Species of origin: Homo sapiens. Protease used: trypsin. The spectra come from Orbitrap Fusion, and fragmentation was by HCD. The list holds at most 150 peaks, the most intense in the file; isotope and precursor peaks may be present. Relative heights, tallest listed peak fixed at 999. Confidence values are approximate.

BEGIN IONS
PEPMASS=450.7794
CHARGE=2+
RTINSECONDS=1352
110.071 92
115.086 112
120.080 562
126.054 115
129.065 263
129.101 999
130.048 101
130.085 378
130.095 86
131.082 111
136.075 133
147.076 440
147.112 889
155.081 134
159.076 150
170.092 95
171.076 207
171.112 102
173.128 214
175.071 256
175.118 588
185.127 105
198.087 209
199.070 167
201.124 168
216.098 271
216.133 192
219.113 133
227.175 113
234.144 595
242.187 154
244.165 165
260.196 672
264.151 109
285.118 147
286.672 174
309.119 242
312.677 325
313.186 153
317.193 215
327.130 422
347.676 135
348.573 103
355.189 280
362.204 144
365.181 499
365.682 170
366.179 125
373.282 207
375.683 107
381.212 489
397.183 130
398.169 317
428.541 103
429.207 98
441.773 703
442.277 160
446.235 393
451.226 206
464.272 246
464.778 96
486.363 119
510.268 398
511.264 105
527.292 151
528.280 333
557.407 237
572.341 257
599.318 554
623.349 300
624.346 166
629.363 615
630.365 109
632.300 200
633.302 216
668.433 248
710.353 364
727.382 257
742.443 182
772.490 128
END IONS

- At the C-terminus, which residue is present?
  It is lysine (K).

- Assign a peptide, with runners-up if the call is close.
  - QSQALILK | near certain, 99%

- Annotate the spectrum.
  129.101 is y1-18, 130.085 is y1-17, 147.112 is y1, 198.087 is b2-18, 199.070 is b2-17, 216.098 is b2, 242.187 is y2-18, 260.196 is y2, 313.186 is internal QAL, 327.130 is b3-17, 373.282 is y3, 397.183 is b4-18, 398.169 is b4-17, 441.773 is precursor-18^2, 442.277 is precursor-18^2 isotope, 486.363 is y4, 510.268 is b5-18, 528.280 is b5, 557.407 is y5, 623.349 is b6-18, 668.433 is y6-17, 772.490 is y7

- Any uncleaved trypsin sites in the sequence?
  Zero missed sites.

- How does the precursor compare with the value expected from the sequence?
  Computed m/z 450.7793, giving +0.3 ppm error.